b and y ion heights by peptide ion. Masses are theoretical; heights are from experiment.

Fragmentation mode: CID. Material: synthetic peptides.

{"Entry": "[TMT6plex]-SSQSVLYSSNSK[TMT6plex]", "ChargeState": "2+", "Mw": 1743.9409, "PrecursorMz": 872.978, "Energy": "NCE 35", "x": [317.202,376.276,404.234,463.308,514.285,532.293,577.351,619.325,664.383,718.393,751.415,831.477,914.478,994.541,1027.562,1081.573,1126.631,1168.605,1213.663,1282.648,1341.721,1369.680,1428.753], "abundance": [0.110,0.220,0.100,0.190,0.040,0.250,0.180,0.520,0.370,0.800,0.970,1.000,0.940,0.610,0.850,0.250,0.220,0.060,0.330,0.080,0.080,0.110,0.200], "label": ["b1","y1","b2","y2","y7^2","b3","y3","b4","y4","b5","y5","b6","y6","b7","y7","b8","y8","b9","y9","b10","y10","b11","y11"]}

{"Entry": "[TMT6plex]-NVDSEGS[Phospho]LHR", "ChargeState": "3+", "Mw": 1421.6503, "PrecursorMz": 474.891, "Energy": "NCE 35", "x": [156.593,175.119,213.135,296.634,312.178,325.145,344.213,389.666,425.262,433.182,490.695,540.229,558.308,592.260,624.777,645.341,649.282,774.383,778.324,831.405,865.356], "abundance": [0.030,0.190,0.050,0.030,0.180,0.080,0.130,0.100,0.420,0.360,0.050,0.040,1.000,0.090,0.290,0.310,0.210,0.270,0.020,0.030,0.050], "label": ["y2^2","y1","y3^2","y4^2","y2","y5^2","b1","y6^2","y3","y7^2","y8^2","y9^2","b3","y4","b9^2","b4","y5","b5","y6","b6","y7"]}

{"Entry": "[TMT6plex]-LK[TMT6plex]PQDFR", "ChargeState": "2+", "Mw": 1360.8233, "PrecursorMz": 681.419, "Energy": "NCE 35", "x": [322.187,343.254,520.829,594.363,662.326,700.512,925.624,1019.584,1040.651,1187.719], "abundance": [0.720,0.010,0.070,0.020,0.050,0.100,0.010,0.020,1.000,0.030], "label": ["y2","b1","b5^2","b6^2","y5","b2","b4","y6","b5","b6"]}